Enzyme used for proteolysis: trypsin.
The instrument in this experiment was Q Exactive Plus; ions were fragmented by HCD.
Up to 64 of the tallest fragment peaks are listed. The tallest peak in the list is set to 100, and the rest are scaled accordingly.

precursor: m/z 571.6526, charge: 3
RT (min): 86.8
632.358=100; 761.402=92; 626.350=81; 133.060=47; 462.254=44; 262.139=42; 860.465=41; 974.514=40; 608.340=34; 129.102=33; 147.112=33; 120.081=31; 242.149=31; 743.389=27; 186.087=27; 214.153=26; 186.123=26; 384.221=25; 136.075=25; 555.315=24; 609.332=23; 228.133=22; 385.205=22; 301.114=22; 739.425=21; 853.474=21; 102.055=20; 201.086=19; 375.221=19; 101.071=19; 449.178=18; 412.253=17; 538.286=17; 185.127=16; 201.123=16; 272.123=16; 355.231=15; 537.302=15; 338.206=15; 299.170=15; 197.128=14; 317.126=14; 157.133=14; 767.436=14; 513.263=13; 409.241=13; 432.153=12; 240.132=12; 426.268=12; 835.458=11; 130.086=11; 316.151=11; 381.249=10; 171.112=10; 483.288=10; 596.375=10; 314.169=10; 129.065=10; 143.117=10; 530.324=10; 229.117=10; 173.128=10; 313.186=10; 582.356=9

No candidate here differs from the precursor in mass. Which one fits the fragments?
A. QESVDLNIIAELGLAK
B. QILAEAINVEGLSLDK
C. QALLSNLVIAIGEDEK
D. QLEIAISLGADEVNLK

B, i.e. QILAEAINVEGLSLDK.

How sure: very strong, 99%
Peak identities: y6 at 632.358; y7 at 761.402; b6 at 626.350; y4 at 462.254; y2 at 262.139; y8 at 860.465; y9 at 974.514; b6-H2O at 608.340; y1-H2O at 129.102; y1 at 147.112; b2 at 242.149; y7-H2O at 743.389; a2 at 214.153; b5 at 555.315; b6-NH3 at 609.332; internal IN at 228.133; internal LAEA at 385.205; b7 at 739.425; b8 at 853.474; imm. E at 102.055; internal AE at 201.086; y3 at 375.221; a1 at 101.071; b5-NH3 at 538.286; internal LA at 185.127; internal LS at 201.123; internal AEA at 272.123; b3 at 355.231; b5-H2O at 537.302; b3-NH3 at 338.206; internal AIN at 299.170; internal LA-CO at 157.133; b4-NH3 at 409.241; b4 at 426.268; b8-H2O at 835.458; y1-NH3 at 130.086; internal SLD at 316.151; internal GL at 171.112; internal LAE at 314.169; internal GL-CO at 143.117; internal VE at 229.117; internal LS-CO at 173.128